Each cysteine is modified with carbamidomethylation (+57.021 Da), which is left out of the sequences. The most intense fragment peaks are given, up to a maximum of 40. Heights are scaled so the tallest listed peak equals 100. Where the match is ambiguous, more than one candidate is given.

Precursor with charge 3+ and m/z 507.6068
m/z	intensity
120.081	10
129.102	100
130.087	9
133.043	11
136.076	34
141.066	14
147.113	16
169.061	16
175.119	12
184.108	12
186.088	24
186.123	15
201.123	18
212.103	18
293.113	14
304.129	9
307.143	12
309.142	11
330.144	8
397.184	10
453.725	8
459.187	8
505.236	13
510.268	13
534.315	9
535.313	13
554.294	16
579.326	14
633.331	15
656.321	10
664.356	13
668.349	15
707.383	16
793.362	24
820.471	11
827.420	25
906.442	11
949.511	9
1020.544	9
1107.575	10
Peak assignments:
y1+ 175.119
y4+ 579.326
y5+ 707.383
y6+ 820.471
y7+ 949.511
y8+ 1020.544
y9+ 1107.575
y9++ 554.294
y11++ 668.349
b2+ 186.123
immonium F 120.081
Peptide candidates:
- GKDLSAELQEKFR - 99%
Mods: none; Molecular formula: C66H109N19O22; Share of listed intensity explained: 22%; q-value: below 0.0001; Source protein: Zgc:153704 (A0A8P4GUE9); Protein's organism: Dicentrarchus labrax; Neutral mass: 1519.799 Da; Order taken from the database: G1-K2, D3-L4, E10-F12

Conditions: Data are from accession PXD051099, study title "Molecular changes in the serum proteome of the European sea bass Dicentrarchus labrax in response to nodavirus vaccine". The sample analysed here came from Dicentrarchus labrax. Experimental condition: material: blood serum. The peptides come from proteins digested with trypsin. What were the spectra measured on? Orbitrap Exploris 480.